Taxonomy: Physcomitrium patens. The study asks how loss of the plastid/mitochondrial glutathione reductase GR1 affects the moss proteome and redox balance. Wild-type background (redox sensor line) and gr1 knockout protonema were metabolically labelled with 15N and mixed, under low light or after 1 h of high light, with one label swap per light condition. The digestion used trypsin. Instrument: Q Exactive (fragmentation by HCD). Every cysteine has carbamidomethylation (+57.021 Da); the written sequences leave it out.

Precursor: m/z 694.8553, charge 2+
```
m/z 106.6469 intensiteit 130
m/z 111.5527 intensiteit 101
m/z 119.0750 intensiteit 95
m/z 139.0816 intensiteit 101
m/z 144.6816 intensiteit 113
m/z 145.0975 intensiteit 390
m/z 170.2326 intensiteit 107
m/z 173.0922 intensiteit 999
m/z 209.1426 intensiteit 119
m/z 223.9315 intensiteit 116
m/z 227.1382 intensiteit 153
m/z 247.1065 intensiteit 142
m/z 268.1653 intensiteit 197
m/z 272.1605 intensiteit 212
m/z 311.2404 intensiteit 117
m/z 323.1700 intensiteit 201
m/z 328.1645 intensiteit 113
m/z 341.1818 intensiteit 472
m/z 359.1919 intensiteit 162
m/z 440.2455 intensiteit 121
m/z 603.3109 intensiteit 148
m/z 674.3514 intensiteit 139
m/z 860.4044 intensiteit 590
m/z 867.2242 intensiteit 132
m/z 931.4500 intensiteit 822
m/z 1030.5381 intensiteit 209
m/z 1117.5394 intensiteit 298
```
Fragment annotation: 603.31 [y6] | 674.35 [y7 +A] | 860.40 [y9 +GE] | 931.45 [y10 +A] | 1117.54 [y12 +SV] | 173.09 [b2 +TA] | 272.16 [b3 +V] | 359.19 [b4 +S] | 341.18 [b4-H2O] | 440.25 [b5-H2O] | 145.10 [a2] | 328.16 [internal-AAGQ]
What it could be:
- TAVSVAGEAAGQAEK, 0.99
PTMs: none
Chemical formula: C57H97N17O23
Precursor mass error: +1.2 ppm
Explained intensity: 69%
Cleavages seen: 7 of 14
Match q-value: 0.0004
Neutral mass: 1387.696 Da
Order not shown by the fragments: T1-A2, G7-E8, A10-K15